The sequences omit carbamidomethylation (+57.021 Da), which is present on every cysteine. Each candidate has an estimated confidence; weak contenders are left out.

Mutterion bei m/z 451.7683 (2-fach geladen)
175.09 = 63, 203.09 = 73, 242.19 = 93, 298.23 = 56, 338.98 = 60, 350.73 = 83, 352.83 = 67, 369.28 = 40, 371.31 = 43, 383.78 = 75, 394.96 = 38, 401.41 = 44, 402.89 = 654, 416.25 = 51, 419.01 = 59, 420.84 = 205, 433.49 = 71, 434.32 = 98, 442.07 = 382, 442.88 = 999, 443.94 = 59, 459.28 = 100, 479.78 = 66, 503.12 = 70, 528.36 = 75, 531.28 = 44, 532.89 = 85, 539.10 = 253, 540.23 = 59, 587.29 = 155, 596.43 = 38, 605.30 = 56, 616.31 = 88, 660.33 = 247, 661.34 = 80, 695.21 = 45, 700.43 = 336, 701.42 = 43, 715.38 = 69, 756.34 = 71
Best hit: TTLQAQIK - 99%
Mass error: -1.4 ppm
Matched intensity: 42%
Bonds covered: 5 of 7
Residues the ladder does not order: A5-I7
Ion assignments: y4 at 459.28, y5 at 587.29, y6 at 700.43, y6²⁺ at 350.73, y7²⁺ at 401.41, b2 at 203.09, b7 at 756.34, y2-H2O at 242.19, y3-NH3 at 371.31, b3-H2O at 298.23, a2 at 175.09, a4 at 416.25, precursor-H2O²⁺ at 442.88, y6+i at 701.42

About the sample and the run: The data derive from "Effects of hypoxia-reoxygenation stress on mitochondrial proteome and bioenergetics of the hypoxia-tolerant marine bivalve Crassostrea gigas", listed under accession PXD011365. This sample is of Magallana gigas origin. enzyme=trypsin. Spectra were acquired by CID fragmentation. Expect fragment mass errors of up to 0.5 m/z.